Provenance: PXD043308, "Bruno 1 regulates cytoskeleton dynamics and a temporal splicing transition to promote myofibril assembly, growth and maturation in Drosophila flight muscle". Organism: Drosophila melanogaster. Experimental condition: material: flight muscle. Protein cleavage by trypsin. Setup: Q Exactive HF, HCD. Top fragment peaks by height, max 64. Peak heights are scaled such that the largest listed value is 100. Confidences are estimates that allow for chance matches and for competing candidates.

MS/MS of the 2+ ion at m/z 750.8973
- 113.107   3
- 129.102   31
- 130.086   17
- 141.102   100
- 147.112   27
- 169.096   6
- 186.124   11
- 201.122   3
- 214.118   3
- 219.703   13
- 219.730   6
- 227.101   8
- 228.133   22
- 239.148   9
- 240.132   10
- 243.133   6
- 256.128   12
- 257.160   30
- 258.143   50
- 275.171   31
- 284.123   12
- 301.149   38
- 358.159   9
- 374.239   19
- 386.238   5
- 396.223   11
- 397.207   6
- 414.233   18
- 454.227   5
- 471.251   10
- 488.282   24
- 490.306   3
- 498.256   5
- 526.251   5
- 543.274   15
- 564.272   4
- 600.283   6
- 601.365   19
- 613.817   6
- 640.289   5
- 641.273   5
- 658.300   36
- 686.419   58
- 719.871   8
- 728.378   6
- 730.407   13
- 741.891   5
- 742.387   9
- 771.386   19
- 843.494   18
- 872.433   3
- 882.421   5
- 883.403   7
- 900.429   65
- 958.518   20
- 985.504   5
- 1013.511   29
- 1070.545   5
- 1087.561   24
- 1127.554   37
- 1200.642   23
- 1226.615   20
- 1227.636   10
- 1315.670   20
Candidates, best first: {"[Carbamidomethyl]-KDIEDLELNVQK": 0.45, "K[Carbamidomethyl]DIEDLELNVQK": 0.40}
The peaks do not settle the modification site.
Neutral mass: 1499.780 Da
Labelled peaks for the leading candidate: y1-H2O = 129.102 | y1-NH3 = 130.086 | y1 = 147.112 | b1 = 186.124 | internal-NV = 214.118 | internal-LN = 228.133 | internal-IE = 243.133 | y2-H2O = 257.160 | y2-NH3 = 258.143 | y2 = 275.171 | b2-NH3 = 284.123 | b2 = 301.149 | internal-DIE = 358.159 | y3 = 374.239 | a3 = 386.238 | b3-H2O = 396.223 | b3-NH3 = 397.207 | b3 = 414.233 | y4-NH3 = 471.251 | y4 = 488.282 | b8-H2O 2+ = 498.256 | b4-NH3 = 526.251 | b4 = 543.274 | y5 = 601.365 | b10 2+ = 613.817 | b5-H2O = 640.289 | b5-NH3 = 641.273 | b5 = 658.300 | y6 = 730.407 | p-H2O 2+ = 741.891 | p-NH3 2+ = 742.387 | b6 = 771.386 | y7 = 843.494 | a7 = 872.433 | b7-H2O = 882.421 | b7-NH3 = 883.403 | b7 = 900.429 | y8 = 958.518 | b8 = 1013.511 | y9 = 1087.561 | b9 = 1127.554 | y10 = 1200.642 | b10 = 1226.615 | y11 = 1315.670